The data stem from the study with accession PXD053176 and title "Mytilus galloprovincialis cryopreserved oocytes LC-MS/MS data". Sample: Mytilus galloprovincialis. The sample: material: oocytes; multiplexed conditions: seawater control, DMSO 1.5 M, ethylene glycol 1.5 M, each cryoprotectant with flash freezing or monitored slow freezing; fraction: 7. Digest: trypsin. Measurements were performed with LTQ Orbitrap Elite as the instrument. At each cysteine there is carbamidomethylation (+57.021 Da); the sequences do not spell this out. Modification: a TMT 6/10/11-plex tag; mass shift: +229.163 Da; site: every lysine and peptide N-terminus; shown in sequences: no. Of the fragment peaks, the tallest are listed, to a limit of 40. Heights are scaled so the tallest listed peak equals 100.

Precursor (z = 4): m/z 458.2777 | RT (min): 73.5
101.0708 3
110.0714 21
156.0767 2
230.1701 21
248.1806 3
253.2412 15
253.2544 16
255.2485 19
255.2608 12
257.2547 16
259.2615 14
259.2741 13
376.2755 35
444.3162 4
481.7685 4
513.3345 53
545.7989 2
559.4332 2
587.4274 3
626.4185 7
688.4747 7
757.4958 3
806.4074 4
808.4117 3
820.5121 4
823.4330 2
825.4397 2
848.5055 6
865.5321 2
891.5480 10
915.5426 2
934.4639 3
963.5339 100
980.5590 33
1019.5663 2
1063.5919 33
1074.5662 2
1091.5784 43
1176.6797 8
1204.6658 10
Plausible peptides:
#1 KTCDQLLHK (confidence 0.99)
Molecular formula: C72[13C]12H143N18[15N]3O21S | Precursor error: +0.8 ppm | Cleavages seen: 7 of 8 | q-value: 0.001 | Organism: Mytilus galloprovincialis | Observed mass: 1829.082 Da | Residues the ladder does not order: Q5-L6
Annotated peaks:
101.0708 3 Imm-Q
110.0714 21 Imm-H
156.0767 2 ?
230.1701 21 intact tag
248.1806 3 ?
253.2412 15 ?
253.2544 16 ?
255.2485 19 ?
255.2608 12 ?
257.2547 16 ?
259.2615 14 ?
259.2741 13 ?
376.2755 35 y1
444.3162 4 ?
481.7685 4 ?
513.3345 53 y2
545.7989 2 ?
559.4332 2 a1
587.4274 3 b1
626.4185 7 y3
688.4747 7 b2
757.4958 3 ?
806.4074 4 ?
808.4117 3 ?
820.5121 4 a3
823.4330 2 ?
825.4397 2 ?
848.5055 6 b3
865.5321 2 ?
891.5480 10 ?
915.5426 2 prec++
934.4639 3 ?
963.5339 100 b4
980.5590 33 ?
1019.5663 2 ?
1063.5919 33 ?
1074.5662 2 b5-NH3
1091.5784 43 ?
1176.6797 8 a6
1204.6658 10 b6